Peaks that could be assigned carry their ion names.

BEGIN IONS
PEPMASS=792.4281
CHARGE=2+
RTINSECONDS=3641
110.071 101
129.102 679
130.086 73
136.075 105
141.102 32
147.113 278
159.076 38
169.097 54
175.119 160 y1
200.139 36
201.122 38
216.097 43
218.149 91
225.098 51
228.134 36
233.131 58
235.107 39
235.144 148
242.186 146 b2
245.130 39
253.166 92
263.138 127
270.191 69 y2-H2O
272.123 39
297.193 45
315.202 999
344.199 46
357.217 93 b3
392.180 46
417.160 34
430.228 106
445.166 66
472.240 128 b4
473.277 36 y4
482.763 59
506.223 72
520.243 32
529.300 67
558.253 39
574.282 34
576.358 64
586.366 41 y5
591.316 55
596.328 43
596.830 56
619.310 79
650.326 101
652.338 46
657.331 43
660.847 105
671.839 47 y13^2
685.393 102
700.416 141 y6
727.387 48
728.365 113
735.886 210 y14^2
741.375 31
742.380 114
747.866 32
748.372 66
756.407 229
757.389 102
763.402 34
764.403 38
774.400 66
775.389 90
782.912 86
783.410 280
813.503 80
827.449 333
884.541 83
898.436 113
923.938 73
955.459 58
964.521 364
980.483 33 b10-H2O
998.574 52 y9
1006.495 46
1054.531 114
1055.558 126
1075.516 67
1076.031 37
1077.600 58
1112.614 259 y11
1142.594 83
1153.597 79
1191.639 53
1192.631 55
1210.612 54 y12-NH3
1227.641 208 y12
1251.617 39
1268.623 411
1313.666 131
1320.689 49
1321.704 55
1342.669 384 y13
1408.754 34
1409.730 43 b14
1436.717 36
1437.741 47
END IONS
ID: LKDN[+0.9840]GGNAINLNALR, probability 99%
Modified residues: deamidation on N4; Formula: C66H114N22O23; Mass error: -0.7 ppm; Share of listed intensity explained: 20%; Cleavages seen: 9 of 14; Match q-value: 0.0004; Residues the ladder does not order: N7-I9, N12-L14

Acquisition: enzyme=trypsin. How were the spectra acquired? On Orbitrap Exploris 480, using HCD.